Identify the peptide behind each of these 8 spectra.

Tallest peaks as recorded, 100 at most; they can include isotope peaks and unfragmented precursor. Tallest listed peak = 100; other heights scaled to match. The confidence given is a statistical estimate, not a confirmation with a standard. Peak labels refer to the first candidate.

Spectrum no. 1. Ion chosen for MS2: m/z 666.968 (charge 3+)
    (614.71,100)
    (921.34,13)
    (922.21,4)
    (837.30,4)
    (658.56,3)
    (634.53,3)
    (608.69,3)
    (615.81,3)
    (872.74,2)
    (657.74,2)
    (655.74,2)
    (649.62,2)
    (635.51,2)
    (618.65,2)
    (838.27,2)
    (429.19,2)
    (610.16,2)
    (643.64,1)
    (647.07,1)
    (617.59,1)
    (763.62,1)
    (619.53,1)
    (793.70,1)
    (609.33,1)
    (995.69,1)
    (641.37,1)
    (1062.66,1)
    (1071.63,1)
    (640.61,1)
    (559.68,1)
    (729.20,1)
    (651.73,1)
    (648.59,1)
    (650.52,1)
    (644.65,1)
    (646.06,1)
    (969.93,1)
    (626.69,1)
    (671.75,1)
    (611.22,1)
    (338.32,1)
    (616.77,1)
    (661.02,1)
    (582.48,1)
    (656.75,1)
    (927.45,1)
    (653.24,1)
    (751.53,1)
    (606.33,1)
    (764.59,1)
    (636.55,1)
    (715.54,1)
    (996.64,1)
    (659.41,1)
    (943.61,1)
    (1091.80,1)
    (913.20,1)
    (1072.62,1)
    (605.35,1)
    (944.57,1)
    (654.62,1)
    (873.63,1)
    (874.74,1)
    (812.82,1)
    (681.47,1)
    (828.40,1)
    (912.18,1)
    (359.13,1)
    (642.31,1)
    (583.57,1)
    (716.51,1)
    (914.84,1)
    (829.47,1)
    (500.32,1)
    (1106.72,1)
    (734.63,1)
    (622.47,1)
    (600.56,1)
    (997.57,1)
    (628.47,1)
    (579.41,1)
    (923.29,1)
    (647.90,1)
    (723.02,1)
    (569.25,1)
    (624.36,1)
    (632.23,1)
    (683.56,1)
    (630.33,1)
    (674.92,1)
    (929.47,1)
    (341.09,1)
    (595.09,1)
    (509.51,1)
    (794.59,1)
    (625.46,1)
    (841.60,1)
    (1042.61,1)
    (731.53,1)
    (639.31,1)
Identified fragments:
y5	634.53
y14^2	837.30
y15^2 +A	872.74
y16^2 +P	921.34
b7	658.56
y16^3 or y10^2	614.71
y5 M+1	635.51
b7 M+1	659.41
Top hit: ASPASEDIHDNVEEEQTK
Certainty: 90%
Mods: none | Share of listed intensity explained: 68% | Measured neutral mass: 1997.882 Da

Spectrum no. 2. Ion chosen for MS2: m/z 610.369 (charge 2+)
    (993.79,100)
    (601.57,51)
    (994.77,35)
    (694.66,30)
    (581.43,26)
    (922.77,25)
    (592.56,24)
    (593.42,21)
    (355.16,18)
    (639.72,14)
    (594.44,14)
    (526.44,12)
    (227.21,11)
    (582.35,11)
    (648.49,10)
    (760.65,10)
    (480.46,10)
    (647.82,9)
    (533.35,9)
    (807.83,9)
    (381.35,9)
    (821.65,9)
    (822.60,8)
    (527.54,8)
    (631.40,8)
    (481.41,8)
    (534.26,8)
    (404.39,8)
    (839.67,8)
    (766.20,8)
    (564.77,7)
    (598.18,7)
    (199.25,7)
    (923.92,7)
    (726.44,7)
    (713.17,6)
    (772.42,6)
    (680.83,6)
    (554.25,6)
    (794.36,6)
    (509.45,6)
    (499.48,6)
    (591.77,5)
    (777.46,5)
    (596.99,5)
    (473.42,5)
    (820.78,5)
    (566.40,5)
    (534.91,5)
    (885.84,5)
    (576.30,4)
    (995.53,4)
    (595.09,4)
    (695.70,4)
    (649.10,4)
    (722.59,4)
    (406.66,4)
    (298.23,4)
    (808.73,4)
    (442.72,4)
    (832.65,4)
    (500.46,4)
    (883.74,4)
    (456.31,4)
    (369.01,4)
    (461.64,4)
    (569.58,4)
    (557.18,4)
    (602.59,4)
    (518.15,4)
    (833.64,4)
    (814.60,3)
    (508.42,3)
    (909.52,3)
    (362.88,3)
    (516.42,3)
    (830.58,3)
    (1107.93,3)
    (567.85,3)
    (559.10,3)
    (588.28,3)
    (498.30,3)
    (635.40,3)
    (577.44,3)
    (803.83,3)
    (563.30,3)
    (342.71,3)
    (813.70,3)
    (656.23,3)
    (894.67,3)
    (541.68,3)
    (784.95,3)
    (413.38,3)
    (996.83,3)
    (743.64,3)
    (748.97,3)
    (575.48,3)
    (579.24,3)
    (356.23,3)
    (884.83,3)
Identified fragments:
y3 +YAK	381.35
y4 +V	480.46
y5 +T	581.43
y6 +L	694.66
y7 +L	807.83
y8 +D	922.77
y9 +A	993.79
b2 +LL	227.21
b4 +AD	413.38
b5 +L	526.44
b6 +L	639.72
b8 +TV	839.67
b5-H2O	508.42
b7-H2O	722.59
b8-H2O	821.65
parent-H2O^2	601.57
y5 M+1	582.35
y6 M+1	695.70
y7 M+1	808.73
y8 M+1	923.92
y9 M+1	994.77
Top hit: LLADLLTVYAK
Certainty: 99%
Mods: none | Share of listed intensity explained: 47% | Measured neutral mass: 1218.723 Da

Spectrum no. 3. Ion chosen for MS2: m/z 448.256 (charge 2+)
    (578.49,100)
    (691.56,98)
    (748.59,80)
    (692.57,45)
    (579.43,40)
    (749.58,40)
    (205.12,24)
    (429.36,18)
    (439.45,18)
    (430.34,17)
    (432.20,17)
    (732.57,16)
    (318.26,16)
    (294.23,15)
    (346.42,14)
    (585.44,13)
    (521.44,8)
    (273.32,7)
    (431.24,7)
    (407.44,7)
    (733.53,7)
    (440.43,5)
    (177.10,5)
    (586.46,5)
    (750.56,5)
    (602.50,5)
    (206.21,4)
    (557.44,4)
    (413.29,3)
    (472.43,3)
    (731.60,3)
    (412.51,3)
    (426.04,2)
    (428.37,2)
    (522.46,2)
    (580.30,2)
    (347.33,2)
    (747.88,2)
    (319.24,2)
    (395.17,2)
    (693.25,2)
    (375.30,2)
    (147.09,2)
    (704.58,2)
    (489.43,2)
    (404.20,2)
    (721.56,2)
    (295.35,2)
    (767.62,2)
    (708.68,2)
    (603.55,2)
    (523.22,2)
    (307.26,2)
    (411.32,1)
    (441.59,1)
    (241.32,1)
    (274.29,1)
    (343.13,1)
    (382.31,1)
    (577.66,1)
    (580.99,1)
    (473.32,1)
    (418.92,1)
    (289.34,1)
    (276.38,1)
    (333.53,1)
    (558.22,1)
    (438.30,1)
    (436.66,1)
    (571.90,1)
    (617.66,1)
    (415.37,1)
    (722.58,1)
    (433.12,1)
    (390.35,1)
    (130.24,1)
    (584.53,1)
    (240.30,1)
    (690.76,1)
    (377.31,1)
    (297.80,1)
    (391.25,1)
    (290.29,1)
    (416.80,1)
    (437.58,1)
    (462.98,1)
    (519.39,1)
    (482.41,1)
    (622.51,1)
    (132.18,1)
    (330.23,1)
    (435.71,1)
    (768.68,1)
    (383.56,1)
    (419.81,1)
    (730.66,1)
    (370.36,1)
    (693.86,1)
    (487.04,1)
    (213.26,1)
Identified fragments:
y2 +FK	294.23
y3 +L	407.44
y4 +N	521.44
y5 +G	578.49
y6 +L	691.56
y6^2	346.42
y7 +G	748.59
b2 +FG	205.12
b3 +L	318.26
b6 +GNL	602.50
b5-NH3	472.43
b6-NH3	585.44
b7-NH3	732.57
parent-H2O^2	439.45
b5-NH3 M+1	473.32
y4 M+1	522.46
y5 M+1	579.43
b6-NH3 M+1	586.46
b6 M+1	603.55
y6 M+1	692.57
b7-NH3 M+1	733.53
Top hit: FGLGNLFK
Certainty: 99%
Mods: none | Share of listed intensity explained: 70% | Measured neutral mass: 894.497 Da

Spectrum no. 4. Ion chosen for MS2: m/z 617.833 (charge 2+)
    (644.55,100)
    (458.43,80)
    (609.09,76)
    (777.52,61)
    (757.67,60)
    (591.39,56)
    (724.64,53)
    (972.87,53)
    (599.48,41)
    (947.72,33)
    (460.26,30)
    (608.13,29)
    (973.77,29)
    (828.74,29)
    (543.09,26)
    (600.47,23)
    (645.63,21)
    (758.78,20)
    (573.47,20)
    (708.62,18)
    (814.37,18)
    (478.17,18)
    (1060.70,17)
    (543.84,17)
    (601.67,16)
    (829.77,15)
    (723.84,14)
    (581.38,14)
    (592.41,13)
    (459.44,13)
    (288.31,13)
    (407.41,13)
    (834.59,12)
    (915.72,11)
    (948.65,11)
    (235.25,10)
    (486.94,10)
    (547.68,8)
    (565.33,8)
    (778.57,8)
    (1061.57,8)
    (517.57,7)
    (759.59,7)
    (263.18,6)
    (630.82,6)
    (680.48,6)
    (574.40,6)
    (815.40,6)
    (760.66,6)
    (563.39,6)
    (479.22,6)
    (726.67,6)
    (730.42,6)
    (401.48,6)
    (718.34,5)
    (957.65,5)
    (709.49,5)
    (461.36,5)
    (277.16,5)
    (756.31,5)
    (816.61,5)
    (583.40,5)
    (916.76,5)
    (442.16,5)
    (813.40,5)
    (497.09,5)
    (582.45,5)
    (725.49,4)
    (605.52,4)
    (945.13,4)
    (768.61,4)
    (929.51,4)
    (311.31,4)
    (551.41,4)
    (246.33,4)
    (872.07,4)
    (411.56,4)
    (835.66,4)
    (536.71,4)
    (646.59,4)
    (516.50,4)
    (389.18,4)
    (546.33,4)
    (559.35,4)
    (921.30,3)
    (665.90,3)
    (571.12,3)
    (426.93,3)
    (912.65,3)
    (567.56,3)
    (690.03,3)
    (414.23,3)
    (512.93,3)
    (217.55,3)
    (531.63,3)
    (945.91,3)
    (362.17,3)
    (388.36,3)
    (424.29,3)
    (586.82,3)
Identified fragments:
y2 +IR	288.31
y3 +I	401.48
y4 +G	458.43
y5 +W	644.55
y6 +L	757.67
y7 +A	828.74
y8 +S	915.72
y9 +G	972.87
y9^2	486.94
b2 +DF	263.18
b4 +GS	407.41
b6 +AL	591.39
b7 +W	777.52
b8 +G	834.59
b9 +I	947.72
b10 +I	1060.70
b5-H2O	460.26
b6-H2O	573.47
b9-H2O	929.51
a2	235.25
a6	563.39
parent-H2O^2	609.09
y4 M+1	459.44
b5-H2O M+1	461.36
b6-H2O M+1	574.40
b6 M+1	592.41
y5 M+1	645.63
y6 M+1	758.78
b7 M+1	778.57
y7 M+1	829.77
b8 M+1	835.66
y8 M+1	916.76
b9 M+1	948.65
y9 M+1	973.77
b10 M+1	1061.57
Top hit: DFGSALWGIIR
Certainty: 99%
Mods: none | Share of listed intensity explained: 62% | Measured neutral mass: 1233.651 Da

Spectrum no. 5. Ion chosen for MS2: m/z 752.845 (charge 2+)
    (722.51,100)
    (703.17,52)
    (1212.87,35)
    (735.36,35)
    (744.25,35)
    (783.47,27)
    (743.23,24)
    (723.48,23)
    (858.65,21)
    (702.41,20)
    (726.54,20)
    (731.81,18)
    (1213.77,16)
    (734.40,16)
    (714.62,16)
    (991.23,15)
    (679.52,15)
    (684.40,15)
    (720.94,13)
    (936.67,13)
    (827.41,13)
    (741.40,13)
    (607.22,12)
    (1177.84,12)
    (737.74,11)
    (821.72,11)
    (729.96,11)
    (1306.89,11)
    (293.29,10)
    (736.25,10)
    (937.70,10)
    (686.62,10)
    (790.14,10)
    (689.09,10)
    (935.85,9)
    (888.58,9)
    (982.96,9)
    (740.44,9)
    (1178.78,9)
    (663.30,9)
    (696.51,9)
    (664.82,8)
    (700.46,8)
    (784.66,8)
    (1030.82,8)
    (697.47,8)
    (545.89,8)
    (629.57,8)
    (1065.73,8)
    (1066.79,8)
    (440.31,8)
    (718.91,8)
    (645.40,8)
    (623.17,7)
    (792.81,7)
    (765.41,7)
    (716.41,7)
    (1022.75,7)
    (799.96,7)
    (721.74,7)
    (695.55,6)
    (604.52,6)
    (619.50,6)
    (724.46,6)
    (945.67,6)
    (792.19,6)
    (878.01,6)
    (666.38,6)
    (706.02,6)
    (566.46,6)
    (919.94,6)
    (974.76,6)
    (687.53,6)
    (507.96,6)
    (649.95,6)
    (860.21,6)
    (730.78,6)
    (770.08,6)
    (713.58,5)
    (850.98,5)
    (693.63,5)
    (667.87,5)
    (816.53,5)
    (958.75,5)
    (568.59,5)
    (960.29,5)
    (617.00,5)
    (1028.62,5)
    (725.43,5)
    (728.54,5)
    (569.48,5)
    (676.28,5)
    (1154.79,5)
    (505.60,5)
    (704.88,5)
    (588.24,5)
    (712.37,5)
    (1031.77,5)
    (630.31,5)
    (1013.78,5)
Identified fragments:
y6	722.51
y8 +DV	936.67
y9 +E	1065.73
y10 +F	1212.87
b2 +YE	293.29
b3 +F	440.31
b5 +ED	684.40
b6 +V	783.47
b5-H2O	666.38
b6-H2O	765.41
parent-H2O^2	744.25
y6 M+1	723.48
b6 M+1	784.66
y10 M+1	1213.77
Top hit: YEFEDVPSYVEK
Certainty: 90%
Mods: none | Share of listed intensity explained: 28% | Measured neutral mass: 1503.675 Da

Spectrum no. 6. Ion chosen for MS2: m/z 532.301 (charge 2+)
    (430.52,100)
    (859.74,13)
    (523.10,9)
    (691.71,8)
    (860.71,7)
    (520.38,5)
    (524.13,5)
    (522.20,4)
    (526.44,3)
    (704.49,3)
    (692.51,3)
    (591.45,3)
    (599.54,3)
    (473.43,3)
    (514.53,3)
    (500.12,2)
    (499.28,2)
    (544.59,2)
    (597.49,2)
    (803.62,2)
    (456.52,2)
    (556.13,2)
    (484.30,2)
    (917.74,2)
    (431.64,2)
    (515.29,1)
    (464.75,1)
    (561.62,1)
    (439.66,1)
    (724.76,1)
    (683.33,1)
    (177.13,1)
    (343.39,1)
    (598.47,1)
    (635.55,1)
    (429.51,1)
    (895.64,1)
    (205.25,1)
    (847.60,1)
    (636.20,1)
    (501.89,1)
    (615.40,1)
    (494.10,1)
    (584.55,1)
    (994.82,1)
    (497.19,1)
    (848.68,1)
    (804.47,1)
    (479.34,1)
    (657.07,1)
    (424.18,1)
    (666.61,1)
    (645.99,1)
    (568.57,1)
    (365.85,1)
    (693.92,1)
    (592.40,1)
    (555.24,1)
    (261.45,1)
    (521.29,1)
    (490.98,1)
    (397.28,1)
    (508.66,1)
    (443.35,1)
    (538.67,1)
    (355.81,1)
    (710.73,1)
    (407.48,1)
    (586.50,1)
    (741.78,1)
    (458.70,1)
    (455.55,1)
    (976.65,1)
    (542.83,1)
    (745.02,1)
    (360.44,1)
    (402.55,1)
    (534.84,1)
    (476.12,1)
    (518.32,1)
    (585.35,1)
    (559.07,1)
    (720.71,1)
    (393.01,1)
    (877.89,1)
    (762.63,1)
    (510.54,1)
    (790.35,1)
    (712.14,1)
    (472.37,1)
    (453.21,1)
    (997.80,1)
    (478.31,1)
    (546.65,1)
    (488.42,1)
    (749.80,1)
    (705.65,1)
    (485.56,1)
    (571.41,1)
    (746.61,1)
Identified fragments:
y4	473.43
y5 +A	544.59
y6 +F	691.71
y8 +PA	859.74
y8^2	430.52
b5	520.38
b6 +A	591.45
b7 +L	704.49
b8 +V	803.62
y4-NH3	456.52
y5-H2O	526.44
parent-H2O^2	523.10
b5 M+1	521.29
b6 M+1	592.40
b7 M+1	705.65
b8 M+1	804.47
y8 M+1	860.71
Top hit: GFPAFALVNK
Certainty: 99%
Mods: none | Share of listed intensity explained: 64% | Species: Selaginella moellendorffii | Measured neutral mass: 1062.587 Da

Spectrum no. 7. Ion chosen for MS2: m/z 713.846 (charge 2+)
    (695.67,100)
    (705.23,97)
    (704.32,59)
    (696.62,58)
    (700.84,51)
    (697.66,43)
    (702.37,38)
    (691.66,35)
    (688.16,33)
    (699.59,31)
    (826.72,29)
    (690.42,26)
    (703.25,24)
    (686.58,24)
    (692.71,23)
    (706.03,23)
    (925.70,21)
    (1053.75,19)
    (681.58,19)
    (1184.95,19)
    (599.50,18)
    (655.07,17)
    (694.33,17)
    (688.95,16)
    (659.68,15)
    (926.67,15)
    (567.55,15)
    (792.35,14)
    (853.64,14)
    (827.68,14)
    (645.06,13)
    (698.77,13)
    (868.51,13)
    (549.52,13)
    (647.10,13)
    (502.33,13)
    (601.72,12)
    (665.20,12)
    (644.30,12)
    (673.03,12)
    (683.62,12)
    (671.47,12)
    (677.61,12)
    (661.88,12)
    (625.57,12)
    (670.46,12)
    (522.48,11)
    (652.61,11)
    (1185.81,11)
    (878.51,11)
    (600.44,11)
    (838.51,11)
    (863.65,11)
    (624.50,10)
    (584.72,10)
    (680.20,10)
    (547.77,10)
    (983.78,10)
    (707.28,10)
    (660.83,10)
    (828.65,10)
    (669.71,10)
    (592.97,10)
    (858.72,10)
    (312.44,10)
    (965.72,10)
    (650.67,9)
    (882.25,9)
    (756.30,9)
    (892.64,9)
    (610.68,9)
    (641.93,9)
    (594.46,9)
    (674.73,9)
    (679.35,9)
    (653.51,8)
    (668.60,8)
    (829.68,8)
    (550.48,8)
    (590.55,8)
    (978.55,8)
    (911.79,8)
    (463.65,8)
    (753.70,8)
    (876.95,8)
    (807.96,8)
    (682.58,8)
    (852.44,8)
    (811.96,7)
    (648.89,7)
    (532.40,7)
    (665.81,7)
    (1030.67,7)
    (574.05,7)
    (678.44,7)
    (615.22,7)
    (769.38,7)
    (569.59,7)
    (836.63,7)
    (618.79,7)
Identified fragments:
y2 +HR	312.44
y5 +TAD	599.50
y7 +NI	826.72
y8 +V	925.70
y8^2	463.65
y9 +Q	1053.75
y10^2 +M	592.97
b4	502.33
parent-H2O^2	705.23
y7 M+1	827.68
y8 M+1	926.67
Top hit: NQMQVNITADHR
Certainty: 90%
Mods: none | Share of listed intensity explained: 16% | Measured neutral mass: 1425.677 Da

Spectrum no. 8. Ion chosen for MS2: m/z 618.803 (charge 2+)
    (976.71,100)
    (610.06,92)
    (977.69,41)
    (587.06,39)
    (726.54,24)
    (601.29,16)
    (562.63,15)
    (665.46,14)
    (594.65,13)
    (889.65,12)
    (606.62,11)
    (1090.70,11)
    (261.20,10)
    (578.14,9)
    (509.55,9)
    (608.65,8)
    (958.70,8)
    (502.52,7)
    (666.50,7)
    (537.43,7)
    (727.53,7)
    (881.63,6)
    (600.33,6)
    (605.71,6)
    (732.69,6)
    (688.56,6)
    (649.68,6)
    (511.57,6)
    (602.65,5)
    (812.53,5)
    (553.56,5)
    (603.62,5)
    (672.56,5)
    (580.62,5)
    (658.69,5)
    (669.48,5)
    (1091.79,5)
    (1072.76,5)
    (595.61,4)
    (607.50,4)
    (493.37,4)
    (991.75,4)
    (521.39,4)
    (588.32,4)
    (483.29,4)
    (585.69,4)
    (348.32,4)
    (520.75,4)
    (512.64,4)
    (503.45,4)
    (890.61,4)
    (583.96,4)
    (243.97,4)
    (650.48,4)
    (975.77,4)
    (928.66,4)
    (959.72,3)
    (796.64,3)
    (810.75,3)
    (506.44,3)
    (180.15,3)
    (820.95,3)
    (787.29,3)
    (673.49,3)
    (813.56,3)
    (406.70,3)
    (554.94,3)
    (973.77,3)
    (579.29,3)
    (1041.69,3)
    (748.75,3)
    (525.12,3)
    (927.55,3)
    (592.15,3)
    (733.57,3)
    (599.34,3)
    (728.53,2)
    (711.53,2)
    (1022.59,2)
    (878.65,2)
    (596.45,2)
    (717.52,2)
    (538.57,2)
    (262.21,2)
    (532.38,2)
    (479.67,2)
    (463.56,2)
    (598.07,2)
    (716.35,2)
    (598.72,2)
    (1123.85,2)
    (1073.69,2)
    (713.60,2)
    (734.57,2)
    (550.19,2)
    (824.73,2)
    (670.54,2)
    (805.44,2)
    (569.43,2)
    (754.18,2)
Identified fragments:
y4	506.44
y5 +Y	669.48
y6 +G	726.54
y7 +Y	889.65
y8 +S	976.71
y9^2 +M(ox)	562.63
b2 +LM(ox)	261.20
b3 +S	348.32
b9	1090.70
y8-H2O	958.70
b4-H2O	493.37
parent-H2O^2	610.06
y5 M+1	670.54
y6 M+1	727.53
y7 M+1	890.61
y8 M+1	977.69
b9 M+1	1091.79
Top hit: LM(ox)SYGYM(ox)LVK
Certainty: 99%
Mods: oxidation on M2 and oxidation on M7 | Share of listed intensity explained: 47% | Measured neutral mass: 1235.591 Da

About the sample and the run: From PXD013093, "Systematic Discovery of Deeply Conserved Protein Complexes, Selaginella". The sample analysed here came from Selaginella moellendorffii. The protease used was trypsin. The mass spectrometer was Orbitrap Fusion Lumos. Expect fragment mass errors of up to 0.5 m/z.